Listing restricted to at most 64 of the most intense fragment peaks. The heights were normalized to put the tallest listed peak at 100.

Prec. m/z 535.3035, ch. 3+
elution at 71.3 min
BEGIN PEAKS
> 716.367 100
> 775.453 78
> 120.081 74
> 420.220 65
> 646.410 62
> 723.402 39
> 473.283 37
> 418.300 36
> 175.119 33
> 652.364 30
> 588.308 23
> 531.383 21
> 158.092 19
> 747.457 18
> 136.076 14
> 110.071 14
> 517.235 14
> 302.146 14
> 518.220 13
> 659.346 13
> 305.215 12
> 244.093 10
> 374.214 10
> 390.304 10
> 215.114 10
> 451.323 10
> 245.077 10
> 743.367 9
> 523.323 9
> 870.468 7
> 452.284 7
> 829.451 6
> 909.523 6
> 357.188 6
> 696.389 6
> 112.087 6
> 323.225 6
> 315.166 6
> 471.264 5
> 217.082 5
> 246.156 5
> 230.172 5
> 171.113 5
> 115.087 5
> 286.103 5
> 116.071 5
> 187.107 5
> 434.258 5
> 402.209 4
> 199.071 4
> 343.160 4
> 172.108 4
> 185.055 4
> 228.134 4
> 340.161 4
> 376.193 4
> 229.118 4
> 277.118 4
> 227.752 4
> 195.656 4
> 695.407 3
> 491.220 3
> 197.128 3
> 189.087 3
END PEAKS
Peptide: (+304.21)-ILDEIGADVQAR [0.99]
Formula: C63[13C]7H119N17[15N]2O23 | Mass error: -0.9 ppm | Share of listed intensity explained: 55% | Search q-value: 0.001 | From protein: Pyrroline-5-carboxylate reductase 2 (PYCR2, Q96C36) | Location: 78-89 | Termini: one end was not made by the enzyme | Order not fixed by the main ion series: none
Fragment assignments:
175.119 y1 +R
246.156 y2 +A
374.214 y3 +Q
473.283 y4 +V
588.308 y5 +D
659.346 y6 +A
716.367 y7 +G
829.451 y8 +I
418.300 b1 +(+304.21)-I
531.383 b2 +L
646.410 b3 +D
775.453 b4 +E
158.092 y1-NH3
357.188 y3-NH3
390.304 a1
747.457 a4
171.113 internal IG
217.082 internal DE-CO
228.134 internal VQ
229.118 internal LD
244.093 internal GAD
245.077 internal DE
343.160 internal DVQ
112.087 immonium R-NH3
305.215 cleaved tag

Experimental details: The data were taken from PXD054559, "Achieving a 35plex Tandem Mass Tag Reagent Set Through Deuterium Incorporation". The material is from Homo sapiens. Sample conditions: material: cells. Proteins were digested with trypsin. Fragmentation | HCD.